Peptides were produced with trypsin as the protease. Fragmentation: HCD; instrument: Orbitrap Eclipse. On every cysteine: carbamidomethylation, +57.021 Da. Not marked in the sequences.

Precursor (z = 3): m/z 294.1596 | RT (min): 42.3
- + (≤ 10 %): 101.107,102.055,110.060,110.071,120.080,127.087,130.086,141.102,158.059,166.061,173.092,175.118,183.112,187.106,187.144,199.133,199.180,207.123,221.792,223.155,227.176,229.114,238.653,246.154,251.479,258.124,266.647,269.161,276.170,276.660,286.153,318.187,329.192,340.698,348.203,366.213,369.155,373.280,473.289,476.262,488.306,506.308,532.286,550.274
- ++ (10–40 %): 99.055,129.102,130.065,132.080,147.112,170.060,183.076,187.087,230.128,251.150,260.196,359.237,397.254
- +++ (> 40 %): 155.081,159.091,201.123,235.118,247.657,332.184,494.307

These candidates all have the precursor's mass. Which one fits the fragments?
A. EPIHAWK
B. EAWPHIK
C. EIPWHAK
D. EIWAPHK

The answer is B.

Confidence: very high, 99%
Ion assignments:
101.107: Imm-K
102.055: a1
110.071: Imm-H
129.102: y1-H2O
130.086: y1-NH3
147.112: y1
159.091: Imm-W
173.092: a2
183.076: b2-H2O
199.133: y3^2
207.123: PH-CO internal
223.155: HI-CO internal
230.128: AW-CO internal
235.118: PH internal
247.657: y4^2
251.150: HI internal
258.124: AW internal
260.196: y2
332.184: y5-NH3^2
340.698: y5^2
348.203: PHI internal
369.155: b3-H2O
397.254: y3
494.307: y4